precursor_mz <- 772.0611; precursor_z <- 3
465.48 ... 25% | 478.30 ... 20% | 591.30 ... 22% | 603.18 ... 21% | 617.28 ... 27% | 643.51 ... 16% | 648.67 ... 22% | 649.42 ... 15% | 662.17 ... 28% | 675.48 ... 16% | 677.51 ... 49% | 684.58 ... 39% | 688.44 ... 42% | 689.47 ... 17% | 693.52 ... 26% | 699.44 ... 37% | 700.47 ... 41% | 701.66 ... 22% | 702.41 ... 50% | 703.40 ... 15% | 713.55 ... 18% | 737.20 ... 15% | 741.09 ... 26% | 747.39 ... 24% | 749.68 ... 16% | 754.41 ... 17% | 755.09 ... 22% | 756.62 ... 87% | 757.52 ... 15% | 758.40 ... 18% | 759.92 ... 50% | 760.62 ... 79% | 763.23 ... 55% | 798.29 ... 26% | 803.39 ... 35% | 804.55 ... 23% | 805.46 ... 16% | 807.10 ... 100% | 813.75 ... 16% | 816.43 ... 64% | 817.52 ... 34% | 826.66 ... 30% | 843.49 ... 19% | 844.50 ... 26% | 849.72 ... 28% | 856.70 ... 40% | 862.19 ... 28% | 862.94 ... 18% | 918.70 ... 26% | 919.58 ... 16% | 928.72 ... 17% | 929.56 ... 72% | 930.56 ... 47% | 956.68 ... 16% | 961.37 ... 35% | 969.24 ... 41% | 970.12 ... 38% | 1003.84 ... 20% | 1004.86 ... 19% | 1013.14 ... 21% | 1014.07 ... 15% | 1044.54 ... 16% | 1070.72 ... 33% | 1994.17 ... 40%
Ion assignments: 465.48: y8^2, 603.18: b6, 617.28: y5, 677.51: y13^2, 684.58: b15-H2O^2, 688.44: y6, 689.47: y6+i, 693.52: b15^2, 702.41: b7, 703.40: b7+i, 741.09: b16-H2O^2, 747.39: y15-H2O^2, 756.62: y15^2, 803.39: b8, 804.55: b8+i, 807.10: y16^2, 813.75: b17^2, 816.43: y7, 817.52: y7+i, 849.72: b18^2, 856.70: y17^2, 929.56: y8, 930.56: y8+i, 956.68: y19-H2O^2, 961.37: b10, 1013.14: y20-H2O^2, 1070.72: b22^2
Call: GVDLAM(+15.99)VTGTGPNGVIQADDVLR (90%)
Modifications: oxidation on M6
Formula: C97H164N28O35S
Intensity explained: 51%
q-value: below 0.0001

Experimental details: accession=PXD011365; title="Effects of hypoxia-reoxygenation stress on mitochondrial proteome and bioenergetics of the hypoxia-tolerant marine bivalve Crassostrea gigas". Origin (species): Magallana gigas. The sample: material: gill mitochondria; extract: phosphoprotein-enriched mitochondrial proteins. Proteins were digested with trypsin. The spectra were recorded with CID fragmentation. Fragment tolerance: 0.5 m/z.